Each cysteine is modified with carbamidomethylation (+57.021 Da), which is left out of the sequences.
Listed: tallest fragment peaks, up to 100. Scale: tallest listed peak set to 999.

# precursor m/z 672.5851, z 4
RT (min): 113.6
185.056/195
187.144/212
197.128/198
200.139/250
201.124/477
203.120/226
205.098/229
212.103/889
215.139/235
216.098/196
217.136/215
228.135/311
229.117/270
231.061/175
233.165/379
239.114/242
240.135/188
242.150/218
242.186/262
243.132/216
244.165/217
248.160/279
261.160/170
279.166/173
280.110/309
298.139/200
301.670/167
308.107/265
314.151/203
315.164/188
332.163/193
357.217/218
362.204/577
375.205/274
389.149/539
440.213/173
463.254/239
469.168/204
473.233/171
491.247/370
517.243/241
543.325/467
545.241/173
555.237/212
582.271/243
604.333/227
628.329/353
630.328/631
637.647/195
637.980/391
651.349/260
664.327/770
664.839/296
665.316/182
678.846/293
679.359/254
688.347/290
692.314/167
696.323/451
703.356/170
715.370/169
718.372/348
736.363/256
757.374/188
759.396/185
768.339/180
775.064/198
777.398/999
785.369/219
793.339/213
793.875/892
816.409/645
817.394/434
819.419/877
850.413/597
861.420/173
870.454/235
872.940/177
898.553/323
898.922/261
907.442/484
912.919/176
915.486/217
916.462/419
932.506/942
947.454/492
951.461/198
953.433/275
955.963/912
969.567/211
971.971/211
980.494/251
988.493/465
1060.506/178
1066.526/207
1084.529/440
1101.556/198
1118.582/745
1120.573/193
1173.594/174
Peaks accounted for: y2 248.160, y3 362.204, y4 491.247, y5 604.333, y6 718.372, y7 819.419, y8 932.506, y9 1118.582, y10++ 628.329, y11++ 678.846, y12++ 736.363, y13++ 793.875, y14++ 850.413, y15++ 907.442, y16++ 955.963, y16+++ 637.647, b2 242.186, b3 357.217, b5 630.328, b6 777.398, b8 988.493, b13++ 785.369, y4-H2O 473.233, y8-NH3 915.486, y15-NH3++ 898.922, y16-NH3++ 947.454, b6-H2O 759.396, int. LT-CO 187.144, int. LT-H2O 197.128, int. NI-CO 200.139, int. DI-CO 201.124, int. PN 212.103, int. LT 215.139, int. TN 216.098, int. NI 228.135, int. DI 229.117, int. DD 231.061, int. TH 239.114, int. LE 243.132, int. CF-CO 280.110, int. CF 308.107, int. DIC 389.149, int. PNID 440.213, int. DDTH 469.168, int. KDIC 517.243, int. PNIDD 555.237, y16+++ isotope 637.980
Putative peptide: LKDICFPNIDDTHWLTNLENTK
Posterior probability: 0.99
Formula: C119H183N31O38S
Theoretical neutral mass: 2686.3061 Da
Precursor mass error: +1.9 ppm
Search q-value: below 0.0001
Protein match: phosphatidylinositol-3,5-bisphosphate 3-phosphatase (NEMVEDRAFT_v1g241000, A7RVM7)
Organism: Nematostella vectensis
Precursor neutral mass: 2686.311 Da
Stretches of unproven order: L1-K2, I4-C5, T21-K22

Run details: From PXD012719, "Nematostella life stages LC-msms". The sample under study is from Nematostella vectensis. Enzyme: trypsin. Run on Q Exactive, fragmented with HCD.